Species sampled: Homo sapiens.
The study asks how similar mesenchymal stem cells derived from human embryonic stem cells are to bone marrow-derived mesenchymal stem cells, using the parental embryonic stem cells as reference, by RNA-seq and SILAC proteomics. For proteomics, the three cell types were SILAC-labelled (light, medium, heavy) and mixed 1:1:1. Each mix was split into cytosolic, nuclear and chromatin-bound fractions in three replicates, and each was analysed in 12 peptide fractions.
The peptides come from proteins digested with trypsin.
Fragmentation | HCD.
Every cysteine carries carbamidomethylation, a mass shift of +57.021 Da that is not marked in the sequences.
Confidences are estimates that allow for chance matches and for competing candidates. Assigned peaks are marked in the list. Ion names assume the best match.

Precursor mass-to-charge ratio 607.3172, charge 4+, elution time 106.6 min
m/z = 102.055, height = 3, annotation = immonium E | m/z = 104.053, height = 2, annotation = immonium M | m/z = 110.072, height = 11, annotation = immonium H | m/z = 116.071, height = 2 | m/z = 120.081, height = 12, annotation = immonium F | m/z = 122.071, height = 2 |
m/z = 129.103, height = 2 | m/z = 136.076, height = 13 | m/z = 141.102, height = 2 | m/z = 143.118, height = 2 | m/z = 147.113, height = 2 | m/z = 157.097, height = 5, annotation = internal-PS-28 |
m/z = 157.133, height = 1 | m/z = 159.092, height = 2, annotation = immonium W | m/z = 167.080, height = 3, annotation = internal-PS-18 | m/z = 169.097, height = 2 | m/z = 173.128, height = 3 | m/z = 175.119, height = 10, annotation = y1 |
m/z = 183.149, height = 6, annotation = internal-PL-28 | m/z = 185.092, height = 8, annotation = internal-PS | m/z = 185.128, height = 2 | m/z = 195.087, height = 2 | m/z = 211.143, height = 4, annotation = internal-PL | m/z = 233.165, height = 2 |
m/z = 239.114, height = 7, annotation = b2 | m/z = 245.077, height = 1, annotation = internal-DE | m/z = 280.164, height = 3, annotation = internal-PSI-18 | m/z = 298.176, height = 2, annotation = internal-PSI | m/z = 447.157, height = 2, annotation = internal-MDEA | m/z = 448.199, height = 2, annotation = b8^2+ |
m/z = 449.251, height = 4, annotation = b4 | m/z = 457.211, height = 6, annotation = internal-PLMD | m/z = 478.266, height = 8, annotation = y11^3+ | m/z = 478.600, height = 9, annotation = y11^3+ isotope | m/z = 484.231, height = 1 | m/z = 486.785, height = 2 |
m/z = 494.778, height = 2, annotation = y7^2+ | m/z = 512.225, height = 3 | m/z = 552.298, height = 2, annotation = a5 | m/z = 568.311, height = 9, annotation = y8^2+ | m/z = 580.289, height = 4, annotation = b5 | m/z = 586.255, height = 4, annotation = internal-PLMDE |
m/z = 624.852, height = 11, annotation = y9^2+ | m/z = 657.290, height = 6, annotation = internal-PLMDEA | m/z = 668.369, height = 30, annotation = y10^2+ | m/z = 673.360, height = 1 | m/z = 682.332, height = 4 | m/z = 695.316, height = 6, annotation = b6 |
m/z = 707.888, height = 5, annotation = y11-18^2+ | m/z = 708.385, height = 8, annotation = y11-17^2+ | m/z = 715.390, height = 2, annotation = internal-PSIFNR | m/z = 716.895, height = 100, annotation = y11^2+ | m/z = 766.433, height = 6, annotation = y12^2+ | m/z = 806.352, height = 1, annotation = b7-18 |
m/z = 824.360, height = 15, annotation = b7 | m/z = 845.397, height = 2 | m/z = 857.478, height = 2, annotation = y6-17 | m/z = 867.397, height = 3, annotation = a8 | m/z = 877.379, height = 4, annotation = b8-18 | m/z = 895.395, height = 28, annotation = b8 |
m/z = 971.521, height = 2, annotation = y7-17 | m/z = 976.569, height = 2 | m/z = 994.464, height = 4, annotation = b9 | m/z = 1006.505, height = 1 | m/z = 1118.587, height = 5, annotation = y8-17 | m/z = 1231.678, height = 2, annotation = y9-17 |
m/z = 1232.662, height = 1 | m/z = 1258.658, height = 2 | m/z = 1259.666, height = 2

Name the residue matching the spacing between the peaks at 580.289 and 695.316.
The peaks are 115.027 apart, matching aspartate (D) with residue mass 115.027.

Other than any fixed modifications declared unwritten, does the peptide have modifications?
No, none.

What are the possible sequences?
{"THPLMDEAVPSIFNRPWFLR": "99%"}

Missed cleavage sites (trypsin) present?
No missed cleavages.

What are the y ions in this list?
y1, y7, y8, y9, y10, y11 and y12.

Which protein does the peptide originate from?
Semaphorin-6A (SEMA6A, Q9H2E6), residues 394 to 413.

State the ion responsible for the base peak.
The signal at m/z 716.895 is annotated y11^2+: the last 11 residues (PSIFNRPWFLR), charge 2+.